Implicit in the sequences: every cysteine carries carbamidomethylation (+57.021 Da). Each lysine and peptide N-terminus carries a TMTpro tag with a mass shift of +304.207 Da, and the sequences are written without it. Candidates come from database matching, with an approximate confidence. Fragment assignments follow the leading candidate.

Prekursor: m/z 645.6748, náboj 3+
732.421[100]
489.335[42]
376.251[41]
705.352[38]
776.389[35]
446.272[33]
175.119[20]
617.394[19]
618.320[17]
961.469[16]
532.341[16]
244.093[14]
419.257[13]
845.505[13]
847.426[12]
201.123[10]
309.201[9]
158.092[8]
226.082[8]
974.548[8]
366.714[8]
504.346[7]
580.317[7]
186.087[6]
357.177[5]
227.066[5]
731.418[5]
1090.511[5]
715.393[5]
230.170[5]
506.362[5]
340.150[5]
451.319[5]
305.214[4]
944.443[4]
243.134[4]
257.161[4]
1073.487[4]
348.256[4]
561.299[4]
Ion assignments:
175.119 y1 +R
446.272 y4 +ATV
561.299 y5 +D
618.320 y6 +G
705.352 y7 +S
776.389 y8 +A
847.426 y9 +A
961.469 y10 +N
1090.511 y11 +E
376.251 b1 +A
489.335 b2 +L
617.394 b3 +Q
732.421 b4 +D
845.505 b5 +L
974.548 b6 +E
158.092 y1-NH3
257.161 y2-NH3
944.443 y10-NH3
1073.487 y11-NH3
715.393 b4-NH3
348.256 a1
186.087 internal NA
201.123 internal TV
243.134 internal LE
244.093 internal QD
357.177 internal LQD
305.214 tag ion
Peptide call: ALQDLENAASGDATVR, probability 99%
Share of listed intensity explained: 83%
Bonds covered: 13 of 15
From protein: Regulation of nuclear pre-mRNA domain-containing protein 1B (RPRD1B, Q9NQG5)
Position in protein: 183-198
Neutral mass: 1934.003 Da

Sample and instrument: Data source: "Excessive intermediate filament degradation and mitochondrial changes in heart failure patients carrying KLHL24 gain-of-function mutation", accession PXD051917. organism=Homo sapiens. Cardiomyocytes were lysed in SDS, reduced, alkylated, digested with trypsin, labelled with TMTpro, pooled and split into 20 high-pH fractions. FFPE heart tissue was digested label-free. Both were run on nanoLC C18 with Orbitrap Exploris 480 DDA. The digesting enzyme was trypsin. How were the spectra acquired? On Orbitrap Exploris 480, using HCD.